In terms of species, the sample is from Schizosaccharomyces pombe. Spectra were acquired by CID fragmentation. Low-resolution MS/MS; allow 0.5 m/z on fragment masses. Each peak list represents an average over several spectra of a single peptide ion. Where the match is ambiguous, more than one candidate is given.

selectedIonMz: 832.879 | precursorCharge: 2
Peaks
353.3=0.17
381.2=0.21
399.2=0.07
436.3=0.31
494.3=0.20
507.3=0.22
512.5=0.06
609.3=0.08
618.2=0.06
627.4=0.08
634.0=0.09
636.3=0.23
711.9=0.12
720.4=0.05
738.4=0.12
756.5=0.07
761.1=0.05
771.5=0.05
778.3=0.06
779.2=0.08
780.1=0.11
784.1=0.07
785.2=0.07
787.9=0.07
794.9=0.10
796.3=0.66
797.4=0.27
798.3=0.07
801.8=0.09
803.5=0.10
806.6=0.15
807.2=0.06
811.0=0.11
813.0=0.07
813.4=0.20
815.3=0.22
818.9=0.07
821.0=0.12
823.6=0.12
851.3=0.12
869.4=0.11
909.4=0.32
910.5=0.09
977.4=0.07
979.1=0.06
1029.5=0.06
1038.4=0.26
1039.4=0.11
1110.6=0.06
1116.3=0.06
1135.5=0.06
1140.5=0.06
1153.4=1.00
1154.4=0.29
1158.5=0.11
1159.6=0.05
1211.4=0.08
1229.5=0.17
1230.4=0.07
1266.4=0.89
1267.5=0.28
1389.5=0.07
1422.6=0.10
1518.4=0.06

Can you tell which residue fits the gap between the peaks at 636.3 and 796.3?
The spacing comes out at 160.0. That corresponds to cysteine (C) with carbamidomethylation, residue mass 160.0.

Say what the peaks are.
| m/z | ion |
|---|---|
| 381.2 | b4-H2O |
| 399.2 | b4 |
| 436.3 | y3 |
| 494.3 | b5-H2O |
| 507.3 | y4 |
| 512.5 | b5 |
| 609.3 | b6-H2O |
| 618.2 | y5-H2O |
| 627.4 | b6 |
| 634.0 | y10(2+) |
| 636.3 | y5 |
| 711.9 | y12(2+) |
| 738.4 | b7-H2O |
| 756.5 | b7 |
| 778.3 | y6-H2O |
| 779.2 | y6-NH3 |
| 796.3 | y6 |
| 797.4 | y6+i |
| 869.4 | b8 |
| 909.4 | y7 |
| 910.5 | y7+i |
| 1029.5 | b9 |
| 1038.4 | y8 |
| 1039.4 | y8+i |
| 1135.5 | y9-H2O |
| 1140.5 | b10-H2O |
| 1153.4 | y9 |
| 1154.4 | y9+i |
| 1158.5 | b10 |
| 1159.6 | b10+i |
| 1229.5 | b11 |
| 1230.4 | b11+i |
| 1266.4 | y10 |
| 1267.5 | y10+i |
| 1389.5 | b12 |
| 1422.6 | y12 |

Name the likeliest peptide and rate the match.
ELGVIDELC(cam)EAC(cam)EK
Match confidence: confident
Lower-ranked matches: none